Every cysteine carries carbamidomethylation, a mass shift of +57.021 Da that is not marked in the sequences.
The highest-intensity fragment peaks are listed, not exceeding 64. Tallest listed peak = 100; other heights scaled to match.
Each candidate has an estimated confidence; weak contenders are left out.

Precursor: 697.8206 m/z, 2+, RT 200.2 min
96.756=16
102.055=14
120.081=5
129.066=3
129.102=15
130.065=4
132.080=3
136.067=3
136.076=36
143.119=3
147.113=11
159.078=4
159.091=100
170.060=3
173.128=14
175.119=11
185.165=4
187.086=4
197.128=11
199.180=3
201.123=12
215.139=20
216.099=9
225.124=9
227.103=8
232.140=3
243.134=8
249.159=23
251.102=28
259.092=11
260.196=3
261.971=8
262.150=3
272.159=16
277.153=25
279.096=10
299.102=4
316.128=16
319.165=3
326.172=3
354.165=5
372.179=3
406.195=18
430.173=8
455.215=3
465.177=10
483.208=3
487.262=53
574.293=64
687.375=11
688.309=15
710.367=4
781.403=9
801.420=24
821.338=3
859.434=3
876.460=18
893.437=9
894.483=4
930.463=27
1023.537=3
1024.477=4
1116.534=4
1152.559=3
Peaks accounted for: 159.091 is immonium W | 574.293 is y6 | 487.262 is y5 | 136.076 is immonium Y | 251.102 is a2 | 930.463 is y9 | 801.420 is y8 | 316.128 is internal-WE | 102.055 is immonium E | 173.128 is internal-LS-CO | 201.123 is internal-LS | 687.375 is y7 | 175.119 is y1 | 279.096 is b2 | 465.177 is b3 | 216.099 is internal-ASG | 430.173 is internal-WEN | 159.078 is internal-AS | 1116.534 is y10 | 232.140 is y2 | 821.338 is b6
Assignment: DYWENLSPASGR, very high
Elemental formula: C61H87N17O21
Monoisotopic mass: 1393.6262 Da
Explained intensity: 58%
Source protein: Hcy-binding domain-containing protein (TRIADDRAFT_63716, B3RR62)

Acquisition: Species of origin: Trichoplax sp. H2. Experimental condition: material: whole animals. enzyme=trypsin. How were the spectra acquired? On Q Exactive, using HCD.